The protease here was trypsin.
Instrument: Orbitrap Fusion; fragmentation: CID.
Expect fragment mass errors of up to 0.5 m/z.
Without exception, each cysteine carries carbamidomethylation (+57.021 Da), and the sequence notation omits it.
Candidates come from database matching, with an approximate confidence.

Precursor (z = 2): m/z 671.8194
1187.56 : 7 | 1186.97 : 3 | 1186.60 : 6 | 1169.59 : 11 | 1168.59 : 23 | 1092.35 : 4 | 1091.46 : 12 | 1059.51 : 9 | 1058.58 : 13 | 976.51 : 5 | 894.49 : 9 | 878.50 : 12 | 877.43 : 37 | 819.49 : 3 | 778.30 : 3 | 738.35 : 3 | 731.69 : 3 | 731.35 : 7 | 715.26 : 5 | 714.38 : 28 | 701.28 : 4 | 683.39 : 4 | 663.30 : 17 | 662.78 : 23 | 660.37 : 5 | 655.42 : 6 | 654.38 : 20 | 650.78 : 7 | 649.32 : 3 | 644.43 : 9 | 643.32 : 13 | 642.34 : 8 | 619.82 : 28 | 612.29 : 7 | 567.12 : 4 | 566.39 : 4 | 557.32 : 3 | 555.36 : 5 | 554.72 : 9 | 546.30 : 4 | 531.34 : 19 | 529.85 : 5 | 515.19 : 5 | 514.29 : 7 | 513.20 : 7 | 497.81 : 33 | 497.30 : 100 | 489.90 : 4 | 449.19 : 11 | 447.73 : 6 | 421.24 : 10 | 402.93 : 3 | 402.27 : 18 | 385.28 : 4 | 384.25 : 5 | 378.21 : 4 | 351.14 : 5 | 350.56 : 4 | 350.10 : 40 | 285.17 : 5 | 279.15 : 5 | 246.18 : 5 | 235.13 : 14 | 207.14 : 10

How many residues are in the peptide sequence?
It has 11 residues.

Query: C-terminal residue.
R, arginine.

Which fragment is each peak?
207.14 [a2], 235.13 [b2], 350.10 [b3], 384.25 [y3-H2O], 402.27 [y3], 421.24 [a4], 447.73 [y7(2+)], 449.19 [b4], 497.30 [y8(2+)], 514.29 [y4-NH3], 531.34 [y4], 554.72 [y9(2+)], 612.29 [b5], 642.34 [y5-H2O], 643.32 [y5-NH3], 660.37 [y5], 662.78 [parent-H2O(2+)], 683.39 [b6], 714.38 [y6-NH3], 715.26 [y6-NH3 13C], 731.35 [y6], 877.43 [y7-NH3], 878.50 [y7-NH3 13C], 894.49 [y7], 976.51 [y8-NH3], 1091.46 [y9-NH3], 1092.35 [y9-NH3 13C], 1168.59 [b10], 1169.59 [b10 13C]

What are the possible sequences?
AYDVYAEEARR (almost certain, 99%)

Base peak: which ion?
m/z 497.30, ion y8(2+), the last 8 residues (VYAEEARR), charge 2+.